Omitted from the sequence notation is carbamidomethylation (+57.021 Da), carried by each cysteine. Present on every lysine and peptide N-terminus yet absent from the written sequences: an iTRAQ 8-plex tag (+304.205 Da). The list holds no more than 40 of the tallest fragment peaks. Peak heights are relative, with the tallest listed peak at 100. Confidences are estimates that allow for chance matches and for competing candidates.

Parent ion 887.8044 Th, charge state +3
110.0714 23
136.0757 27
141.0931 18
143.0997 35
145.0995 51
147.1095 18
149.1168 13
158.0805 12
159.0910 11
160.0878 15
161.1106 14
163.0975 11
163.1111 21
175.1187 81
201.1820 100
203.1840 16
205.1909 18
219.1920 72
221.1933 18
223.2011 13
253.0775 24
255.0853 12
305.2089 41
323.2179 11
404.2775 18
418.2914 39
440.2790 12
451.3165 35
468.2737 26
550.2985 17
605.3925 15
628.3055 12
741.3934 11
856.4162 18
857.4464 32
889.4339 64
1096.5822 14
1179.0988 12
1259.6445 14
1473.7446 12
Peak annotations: 175.1187 [y1]; 550.2985 [y4]; 1096.5822 [y9]; 1259.6445 [y10]; 468.2737 [b1]; 628.3055 [b2]; 741.3934 [b3]; 856.4162 [b4]; 440.2790 [a1]; 136.0757 [imm Y]
Assignment: YCIDKNYGQTFIIFDR
How sure: 99%
Formula: C108[13C]14H185N29[15N]2O33S
Calculated mass: 2660.3882 Da
Precursor error: +1.2 ppm
Matched intensity: 23%
Backbone bonds with an ion: 8 of 15
Neutral mass: 2660.391 Da

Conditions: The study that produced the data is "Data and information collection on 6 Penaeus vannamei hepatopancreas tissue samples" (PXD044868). The sample is from Penaeus vannamei. Recorded for this sample: material: hepatopancreas; treatment: white spot syndrome virus infection; time: 12 h post infection. Protease: trypsin. Instrument used: Q Exactive HF.